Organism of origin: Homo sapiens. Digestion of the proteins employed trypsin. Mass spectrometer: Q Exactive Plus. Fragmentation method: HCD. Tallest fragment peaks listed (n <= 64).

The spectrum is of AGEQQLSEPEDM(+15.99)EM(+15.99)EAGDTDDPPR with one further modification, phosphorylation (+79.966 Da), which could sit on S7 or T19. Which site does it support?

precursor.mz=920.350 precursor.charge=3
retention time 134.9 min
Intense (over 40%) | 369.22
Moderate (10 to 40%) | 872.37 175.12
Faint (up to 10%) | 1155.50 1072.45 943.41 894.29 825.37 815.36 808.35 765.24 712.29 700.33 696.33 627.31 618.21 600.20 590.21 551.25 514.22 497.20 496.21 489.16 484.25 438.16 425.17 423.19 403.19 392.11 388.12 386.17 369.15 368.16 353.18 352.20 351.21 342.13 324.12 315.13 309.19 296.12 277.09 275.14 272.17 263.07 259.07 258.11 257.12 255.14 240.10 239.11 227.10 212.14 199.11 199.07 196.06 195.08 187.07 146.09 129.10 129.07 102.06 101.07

Result: site S7, AGEQQLS(+79.97)EPEDM(+15.99)EM(+15.99)EAGDTDDPPR. What is seen for y6 at 700.33, y8 at 872.37 and y9 at 943.41 fits S7 and does not fit T19.

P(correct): 99%
Fragment ions:
| m/z | ion |
|---|---|
| 369.22 | y3 |
| 175.12 | y1 |
| 872.37 | y8 |
| 258.11 | b3 |
| 943.41 | y9 |
| 825.37 | b8-H3PO4 |
| 342.13 | int. PED |
| 700.33 | y6 |
| 240.10 | b3-H2O |
| 351.21 | y3-H2O |
| 386.17 | b4 |
| 277.09 | int. M(+15.99)E |
| 129.07 | b2 |
| 1072.45 | y10 |
| 257.12 | int. QQ |
| 352.20 | y3-NH3 |
| 484.25 | y4 |
| 187.07 | int. GE |
| 259.07 | int. M(+15.99)E-H2O |
| 514.22 | b5 |
| 489.16 | int. PEDM(+15.99) |
| 272.17 | y2 |
| 627.31 | b6 |
| 102.06 | Imm-E |
| 618.21 | int. PEDM(+15.99)E |
| 227.10 | int. EP |
| 815.36 | y7 |
| 315.13 | int. GEQ |
| 101.07 | a2 |
| 368.16 | b4-H2O |
| 392.11 | int. EDM(+15.99) |
| 324.12 | int. PED-H2O |
| 497.20 | b5-NH3 |
| 255.14 | y2-NH3 |
| 263.07 | int. DM(+15.99) |
| 496.21 | b5-H2O |
| 369.15 | b4-NH3 |
| 765.24 | int. PEDM(+15.99)EM(+15.99) |
| 425.17 | int. DDPP |
| 199.11 | int. EP-CO |
| 1155.50 | y11-CH4SO |
| 696.33 | b7-H3PO4 |